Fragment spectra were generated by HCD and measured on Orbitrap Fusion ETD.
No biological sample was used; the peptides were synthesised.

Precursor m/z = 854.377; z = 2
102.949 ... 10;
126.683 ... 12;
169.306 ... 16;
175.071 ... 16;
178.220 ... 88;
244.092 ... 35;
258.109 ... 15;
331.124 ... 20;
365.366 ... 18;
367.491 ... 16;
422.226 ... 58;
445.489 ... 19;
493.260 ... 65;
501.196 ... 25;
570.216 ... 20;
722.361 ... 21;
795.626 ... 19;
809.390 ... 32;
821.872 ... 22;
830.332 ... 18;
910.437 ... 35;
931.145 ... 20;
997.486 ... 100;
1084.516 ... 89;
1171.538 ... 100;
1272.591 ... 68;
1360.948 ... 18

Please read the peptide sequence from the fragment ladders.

With m/z 854.377 and charge 2+, the precursor has a neutral mass of 1706.739 Da.

y series (read from the C-terminus; start 19.018, water plus a proton):
y? 422.226: +403.208 = a stretch of undetermined residues
y? 493.260: +71.034 = A
y? 722.361: +229.101 = possibly Q + T
y? 809.390: +87.029 = S
y? 910.437: +101.047 = T
y? 997.486: +87.049 = S
y? 1084.516: +87.030 = S
y? 1171.538: +87.022 = S
y? 1272.591: +101.053 = T
Gap from the last y ion to MH+: 435.16 = a stretch of undetermined residues

What the steps support is (435.16 Da)TSSSTS(229.101 Da)A(403.208 Da); they leave the rest open.

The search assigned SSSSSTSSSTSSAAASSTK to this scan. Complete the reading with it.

SSSSS accounts for the 435.16 gap (calc. 435.160).
SAA accounts for the 229.101 gap (calc. 229.106).
SSTK accounts for the 403.208 gap (calc. 403.207).
Whole peptide: calculated 1706.744 Da, measured 1706.739.

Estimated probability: 0.99
What each peak is: 422.226 [y4], 493.260 [y5 +A], 722.361 [y8 +SAA], 809.390 [y9 +S], 910.437 [y10 +T], 997.486 [y11 +S], 1084.516 [y12 +S], 1171.538 [y13 +S], 1272.591 [y14 +T], 175.071 [b2 +SS], 244.092 [b3-H2O], 331.124 [b4-H2O]